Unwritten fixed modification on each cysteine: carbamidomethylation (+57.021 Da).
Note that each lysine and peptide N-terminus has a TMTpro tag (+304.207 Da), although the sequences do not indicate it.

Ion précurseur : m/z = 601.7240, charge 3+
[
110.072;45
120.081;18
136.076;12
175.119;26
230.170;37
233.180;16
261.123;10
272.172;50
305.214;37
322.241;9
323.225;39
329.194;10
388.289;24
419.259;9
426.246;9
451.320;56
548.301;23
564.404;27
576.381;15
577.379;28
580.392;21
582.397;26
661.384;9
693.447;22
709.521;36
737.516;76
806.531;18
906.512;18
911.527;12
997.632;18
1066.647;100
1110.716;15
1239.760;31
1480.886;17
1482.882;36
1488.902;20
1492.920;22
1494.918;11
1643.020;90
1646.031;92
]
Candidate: KPYLELK - secure, 99%
Mods: only the fixed ones
Chemical formula: C67[13C]21H146N12[15N]6O20
Calculated mass: 1802.1487 Da
Intensity explained: 38%
Observed mass: 1802.150 Da
Stretches of unproven order: P2-Y3
Peak identities: 451.320 (y1+) | 564.404 (y2+) | 693.447 (y3+) | 806.531 (y4+) | 1066.647 (y6+) | 737.516 (b1+) | 997.632 (b3+) | 1110.716 (b4+) | 1239.760 (b5+) | 709.521 (a1+) | 136.076 (imm. Y) | 305.214 (cleaved tag)

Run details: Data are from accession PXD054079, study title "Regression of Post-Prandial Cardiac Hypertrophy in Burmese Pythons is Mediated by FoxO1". Sample species: Python bivittatus. The sample: material: heart ventricle tissue; mixed: pooled feeding timepoints (TMT multiplex). Digestion protease: trypsin. Spectrometer: Q Exactive HF-X. Where isotope peaks gave a fragment's charge, it was converted to its singly charged m/z.